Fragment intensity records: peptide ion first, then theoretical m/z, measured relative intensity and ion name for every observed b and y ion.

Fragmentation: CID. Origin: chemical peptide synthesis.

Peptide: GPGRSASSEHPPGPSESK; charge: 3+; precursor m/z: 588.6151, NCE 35
234.145/22 "y2"
351.177/6 "y7²⁺"
399.703/59 "y8²⁺"
415.194/1 "b9²⁺"
450.219/2 "y4"
455.236/1 "b5"
468.233/8 "y9²⁺"
483.723/60 "b10²⁺"
526.273/1 "b6"
532.754/22 "y10²⁺"
547.272/5 "y5"
576.270/12 "y11²⁺"
580.776/6 "b12²⁺"
604.294/6 "y6"
609.286/3 "b13²⁺"
613.305/1 "b7"
655.305/1 "y13²⁺"
657.813/1 "b14²⁺"
698.821/2 "y14²⁺"
700.337/2 "b8"
701.346/32 "y7"
765.850/100 "b16²⁺"
798.399/65 "y8"
809.366/15 "b17²⁺"
829.380/23 "b9"
966.439/48 "b10"

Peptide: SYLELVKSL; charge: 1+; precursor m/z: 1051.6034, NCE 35
347.229/8 "y3"
364.187/4 "b3"
446.297/7 "y4"
493.229/12 "b4"
559.381/5 "y5"
606.313/37 "b5"
688.424/5 "y6"
705.382/64 "b6"
801.508/5 "y7"
833.477/6 "b7"
920.509/100 "b8"

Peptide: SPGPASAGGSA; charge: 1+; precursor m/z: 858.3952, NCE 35
362.167/3 "y5"
410.203/10 "b5"
449.199/5 "y6"
497.235/7 "b6"
520.236/2 "y7"
568.273/26 "b7"
617.289/21 "y8"
625.294/12 "b8"
674.310/100 "y9"
682.315/13 "b9"
769.348/32 "b10"
771.363/21 "y10"

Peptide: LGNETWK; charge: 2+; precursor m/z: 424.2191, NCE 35
147.113/7 "y1"
171.113/23 "b2"
285.156/6 "b3"
333.192/13 "y2"
339.166/10 "y5²⁺"
414.198/13 "b4"
434.240/21 "y3"
515.246/4 "b5"
563.282/18 "y4"
677.325/91 "y5"
701.325/5 "b6"
734.347/100 "y6"

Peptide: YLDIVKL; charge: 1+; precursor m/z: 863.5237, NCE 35
260.197/8 "y2"
277.155/11 "b2"
359.265/18 "y3"
392.182/97 "b3"
472.349/16 "y4"
505.266/57 "b4"
587.376/17 "y5"
604.334/100 "b5"
700.460/3 "y6"
732.429/24 "b6"

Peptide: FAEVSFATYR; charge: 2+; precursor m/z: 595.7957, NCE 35
219.113/19 "b2"
338.182/11 "y2"
348.155/25 "b3"
372.687/1 "y6²⁺"
439.230/21 "y3"
447.224/26 "b4"
486.743/6 "y8²⁺"
510.267/29 "y4"
522.261/6 "y9²⁺"
534.256/14 "b5"
657.336/40 "y5"
681.324/11 "b6"
744.367/100 "y6"
752.361/9 "b7"
843.436/38 "y7"
853.409/4 "b8"
972.479/37 "y8"
1016.472/1 "b9"
1043.516/4 "y9"

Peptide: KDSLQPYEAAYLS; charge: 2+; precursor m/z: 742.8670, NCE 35
219.134/2 "y2"
244.129/2 "b2"
382.197/3 "y3"
444.245/8 "b4"
524.271/3 "y5"
552.272/4 "b10²⁺"
572.304/49 "b5"
633.804/37 "b11²⁺"
653.314/2 "y6"
690.346/100 "b12²⁺"
832.420/3 "b7"
913.430/39 "y8"
961.463/8 "b8"
1032.500/3 "b9"
1041.489/4 "y9"
1103.537/13 "b10"
1266.600/21 "b11"

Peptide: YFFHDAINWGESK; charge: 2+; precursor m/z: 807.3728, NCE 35
234.145/6 "y2"
311.139/14 "b2"
363.187/3 "y3"
420.209/17 "y4"
458.207/4 "b3"
578.773/48 "y10²⁺"
595.266/20 "b4"
597.772/1 "b9²⁺"
606.288/24 "y5"
626.283/2 "b10²⁺"
652.307/69 "y11²⁺"
710.293/33 "b5"
720.331/59 "y6"
725.841/29 "y12²⁺"
734.320/2 "b12²⁺"
781.330/27 "b6"
833.415/29 "y7"
894.414/40 "b7"
904.452/59 "y8"
1008.457/19 "b8"
1019.479/100 "y9"
1156.538/60 "y10"
1194.537/22 "b9"
1251.558/6 "b10"
1303.607/23 "y11"
1380.601/27 "b11"
1450.675/2 "y12"
1467.633/5 "b12"

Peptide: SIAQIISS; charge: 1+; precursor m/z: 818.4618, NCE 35
272.160/1 "b3"
400.219/9 "b4"
419.250/3 "y4"
513.303/60 "b5"
547.309/6 "y5"
618.346/9 "y6"
626.387/100 "b6"
713.419/61 "b7"